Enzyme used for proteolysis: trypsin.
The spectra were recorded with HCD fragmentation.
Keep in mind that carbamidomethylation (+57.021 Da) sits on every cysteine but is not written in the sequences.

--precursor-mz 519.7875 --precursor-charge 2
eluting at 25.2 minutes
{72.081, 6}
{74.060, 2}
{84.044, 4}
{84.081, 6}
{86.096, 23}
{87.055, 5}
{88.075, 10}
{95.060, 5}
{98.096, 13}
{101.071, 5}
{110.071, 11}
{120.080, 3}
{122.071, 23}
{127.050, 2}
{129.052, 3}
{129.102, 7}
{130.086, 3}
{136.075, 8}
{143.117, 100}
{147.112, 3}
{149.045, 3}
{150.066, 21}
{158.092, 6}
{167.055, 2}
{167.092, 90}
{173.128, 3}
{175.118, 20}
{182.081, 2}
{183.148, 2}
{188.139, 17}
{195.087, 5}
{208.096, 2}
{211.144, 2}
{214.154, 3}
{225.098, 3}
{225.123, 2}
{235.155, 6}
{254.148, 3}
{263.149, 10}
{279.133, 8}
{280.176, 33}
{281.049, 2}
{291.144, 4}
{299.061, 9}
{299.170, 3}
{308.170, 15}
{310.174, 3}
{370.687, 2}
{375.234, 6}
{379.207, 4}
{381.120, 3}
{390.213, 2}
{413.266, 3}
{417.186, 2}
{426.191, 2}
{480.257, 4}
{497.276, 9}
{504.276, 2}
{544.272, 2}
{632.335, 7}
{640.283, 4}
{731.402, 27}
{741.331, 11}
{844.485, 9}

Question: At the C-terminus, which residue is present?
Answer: Lysine, written K.

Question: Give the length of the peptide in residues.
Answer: Number of residues: 9.

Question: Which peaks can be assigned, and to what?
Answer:
72.081  V immonium
84.044  E-H2O immonium
84.081  K-NH3 immonium
86.096  L/I immonium
110.071  H immonium
129.102  y1-H2O
130.086  y1-NH3
147.112  y1
167.092  a2
195.087  b2
280.176  a3
308.170  b3
379.207  b4
731.402  y6
844.485  y7

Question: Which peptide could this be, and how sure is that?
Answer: GHLAREEVK [fairly high, 90%]

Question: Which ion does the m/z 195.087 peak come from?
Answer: You are looking at b2 at m/z 195.087, which corresponds to the first 2 residues (GH), charge 1+.

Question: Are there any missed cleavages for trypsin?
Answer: The enzyme failed to cut after R5, giving a count of 1.

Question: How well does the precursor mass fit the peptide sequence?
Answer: Theoretical m/z = 519.7882, thus error = -1.3 ppm.

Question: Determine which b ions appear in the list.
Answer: b2, b3 and b4.